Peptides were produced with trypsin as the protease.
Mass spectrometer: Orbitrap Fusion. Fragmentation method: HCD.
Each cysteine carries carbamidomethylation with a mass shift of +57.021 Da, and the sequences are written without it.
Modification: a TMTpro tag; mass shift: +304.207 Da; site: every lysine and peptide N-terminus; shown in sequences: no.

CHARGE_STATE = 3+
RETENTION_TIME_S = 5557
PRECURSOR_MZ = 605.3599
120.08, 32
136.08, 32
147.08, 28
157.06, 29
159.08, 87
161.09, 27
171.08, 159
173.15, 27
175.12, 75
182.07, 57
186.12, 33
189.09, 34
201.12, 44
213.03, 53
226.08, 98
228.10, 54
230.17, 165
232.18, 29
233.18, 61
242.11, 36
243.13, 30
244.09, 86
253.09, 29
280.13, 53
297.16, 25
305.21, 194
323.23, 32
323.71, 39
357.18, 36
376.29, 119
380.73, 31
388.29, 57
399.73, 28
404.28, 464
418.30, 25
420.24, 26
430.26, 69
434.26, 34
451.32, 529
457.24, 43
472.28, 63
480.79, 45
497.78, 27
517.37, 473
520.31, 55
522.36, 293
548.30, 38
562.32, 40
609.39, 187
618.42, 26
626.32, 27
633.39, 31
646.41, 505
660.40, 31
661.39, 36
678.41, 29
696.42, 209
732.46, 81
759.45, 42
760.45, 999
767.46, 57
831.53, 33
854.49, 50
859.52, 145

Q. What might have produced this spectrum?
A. VIENVTSASSAK, 0.99

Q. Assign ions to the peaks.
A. 451.32 -> y1 +K | 522.36 -> y2 +A | 609.39 -> y3 +S | 696.42 -> y4 +S | 767.46 -> y5 +A | 854.49 -> y6 +S | 404.28 -> b1 +V | 517.37 -> b2 +I | 646.41 -> b3 +E | 760.45 -> b4 +N | 859.52 -> b5 +V | 678.41 -> y4-18 | 376.29 -> a1 | 618.42 -> a3 | 732.46 -> a4 | 831.53 -> a5 | 159.08 -> int. SA | 161.09 -> int. TS-28 | 171.08 -> int. TS-18 | 189.09 -> int. TS | 201.12 -> int. VT | 226.08 -> int. EN-18 | 243.13 -> int. IE | 244.09 -> int. EN | 357.18 -> int. IEN | 305.21 -> tag ion

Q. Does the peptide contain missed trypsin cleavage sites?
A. There are none.

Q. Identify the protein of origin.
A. Zinc finger protein 638 (Zfp638, A0ABK0LYF2), residues 878 to 889; number of other genes with the same peptide: 1.

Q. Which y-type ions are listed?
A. y1, y2, y3, y4, y5 and y6.

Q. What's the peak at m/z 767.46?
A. The annotation at m/z 767.46 is y5, which stands for the last 5 residues (ASSAK), charge 1+.